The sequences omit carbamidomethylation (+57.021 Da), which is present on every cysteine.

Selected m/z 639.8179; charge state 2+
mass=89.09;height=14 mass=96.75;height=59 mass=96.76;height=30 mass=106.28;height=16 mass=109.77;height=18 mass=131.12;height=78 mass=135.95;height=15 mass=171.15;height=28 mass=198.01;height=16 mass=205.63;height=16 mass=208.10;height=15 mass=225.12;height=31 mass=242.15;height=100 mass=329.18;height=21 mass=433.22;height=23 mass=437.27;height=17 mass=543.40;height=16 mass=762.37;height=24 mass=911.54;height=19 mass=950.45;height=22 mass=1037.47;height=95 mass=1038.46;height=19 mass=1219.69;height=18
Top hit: LQSSTTIDSNGR [0.90]
PTMs: none
Chemical formula: C50H87N17O22
Calculated monoisotopic mass: 1277.6212 Da
Precursor error: +0.1 ppm
Intensity explained: 44%
Bond coverage: 4 of 11
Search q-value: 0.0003
Protein match: Large ribosomal subunit protein eL28 (TRIADDRAFT_63092, B3RP55)
Order not shown by the fragments: L1-Q2, S4-T5, T6-D8, S9-R12
Annotated peaks:
225.12  b2-NH3
242.15  b2
329.18  b3
433.22  y4
762.37  y7
950.45  y9
1037.47  y10

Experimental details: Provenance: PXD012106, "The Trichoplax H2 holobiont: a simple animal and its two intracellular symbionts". The sample was sourced from Trichoplax sp. H2. Metaproteomics of whole Trichoplax H2 animals hosting two intracellular bacterial symbionts. Pooled samples of 10 or 30 individuals were analysed to characterise symbiont physiology. No experimental contrast between conditions is designed. Recorded for this sample: material: whole animals. Digestion of the proteins employed trypsin. MS/MS on Q Exactive, fragmentation by HCD.